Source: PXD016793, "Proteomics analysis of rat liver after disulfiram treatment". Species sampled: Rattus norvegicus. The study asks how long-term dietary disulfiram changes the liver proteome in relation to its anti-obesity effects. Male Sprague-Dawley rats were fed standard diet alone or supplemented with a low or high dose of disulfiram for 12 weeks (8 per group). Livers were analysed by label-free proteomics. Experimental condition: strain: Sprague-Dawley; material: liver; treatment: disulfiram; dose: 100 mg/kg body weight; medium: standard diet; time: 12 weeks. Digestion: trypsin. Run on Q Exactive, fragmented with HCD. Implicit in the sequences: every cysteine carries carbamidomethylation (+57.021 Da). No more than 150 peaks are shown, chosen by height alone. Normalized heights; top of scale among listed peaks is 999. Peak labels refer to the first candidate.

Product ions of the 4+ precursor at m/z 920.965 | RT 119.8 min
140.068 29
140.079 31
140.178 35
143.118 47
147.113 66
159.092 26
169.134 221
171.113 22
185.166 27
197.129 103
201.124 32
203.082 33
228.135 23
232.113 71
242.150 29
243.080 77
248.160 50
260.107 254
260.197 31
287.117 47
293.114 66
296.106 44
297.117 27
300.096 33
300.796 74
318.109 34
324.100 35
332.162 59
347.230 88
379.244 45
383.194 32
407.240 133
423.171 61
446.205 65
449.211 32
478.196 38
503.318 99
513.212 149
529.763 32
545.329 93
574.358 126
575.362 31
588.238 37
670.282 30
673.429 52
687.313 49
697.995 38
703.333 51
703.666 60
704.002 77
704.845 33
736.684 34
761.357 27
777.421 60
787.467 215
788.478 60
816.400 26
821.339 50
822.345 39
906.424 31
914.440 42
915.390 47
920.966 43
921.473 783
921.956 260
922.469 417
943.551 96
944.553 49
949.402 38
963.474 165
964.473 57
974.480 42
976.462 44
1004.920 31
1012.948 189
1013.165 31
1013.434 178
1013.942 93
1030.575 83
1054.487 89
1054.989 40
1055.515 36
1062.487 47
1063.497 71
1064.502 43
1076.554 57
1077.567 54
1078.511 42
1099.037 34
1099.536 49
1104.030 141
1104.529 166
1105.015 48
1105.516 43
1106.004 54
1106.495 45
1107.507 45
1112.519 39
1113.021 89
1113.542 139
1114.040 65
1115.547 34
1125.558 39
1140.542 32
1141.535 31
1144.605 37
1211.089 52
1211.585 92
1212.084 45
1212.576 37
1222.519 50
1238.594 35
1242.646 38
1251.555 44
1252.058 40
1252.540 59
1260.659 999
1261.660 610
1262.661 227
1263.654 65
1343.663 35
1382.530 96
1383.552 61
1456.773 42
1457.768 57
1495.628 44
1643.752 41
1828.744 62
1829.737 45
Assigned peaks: y1+ +K (147.11); y2+ +L (260.20); y3+ +S (347.23); y5+ +GV (503.32); y12+ (1260.66); b2+ +LG (171.11); b4+ +VH (407.24); b10++ (529.76); b12+ +WV (1343.66); b18++ (976.46); b20++ +SS (1063.50); b21++ +V (1113.02); b23++ +PV (1211.09); y12-H2O+ (1242.65); b20-H2O++ (1054.49); b21-H2O++ (1104.03); a2+ (143.12); a4+ (379.24); p++++ (920.97); Imm-W (159.09); b20-H2O++ 13C (1054.99); b21-H2O++ 13C (1104.53); b23++ 13C (1211.59); b23++ 13C2 (1212.08); b23++ 13C3 (1212.58); y12+ 13C (1261.66); y12+ 13C2 (1262.66); y12+ 13C3 (1263.65)
Candidates: {"LGVHPLSCHGWVLGEHGDSSVPVWSGVNVDGVSLK": "probable, 90%"}
Mods: only the fixed ones
Explained intensity: 32%
Cleavages seen: 12 of 34
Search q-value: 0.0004